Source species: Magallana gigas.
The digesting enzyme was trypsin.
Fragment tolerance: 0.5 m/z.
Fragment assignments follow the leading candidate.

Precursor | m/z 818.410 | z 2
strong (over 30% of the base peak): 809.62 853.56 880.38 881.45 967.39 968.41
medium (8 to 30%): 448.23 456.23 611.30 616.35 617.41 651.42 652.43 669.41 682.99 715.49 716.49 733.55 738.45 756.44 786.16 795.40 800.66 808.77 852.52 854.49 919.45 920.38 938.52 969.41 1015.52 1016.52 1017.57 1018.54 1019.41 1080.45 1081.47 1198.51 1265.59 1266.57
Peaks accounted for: y3 (448.23), y4 (611.30), y7 (880.38), y8 (967.39), y9 (1080.45), y11 (1265.59), y12^2 (682.99), y13^2 (733.55), b7 (669.41), b8 (756.44), b7-18 (651.42), b8-18 (738.45), b9-18 (795.40), precursor-18^2 (809.62), y7 M+1 (881.45), y8 M+1 (968.41), y9 M+1 (1081.47), y11 M+1 (1266.57)
Peptide call: GLTVGQISGPDYC(+57.02)LR [confident]
Chemical formula: C70H114N20O23S | Share of listed intensity explained: 60% | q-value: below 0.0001 | Neutral mass: 1634.805 Da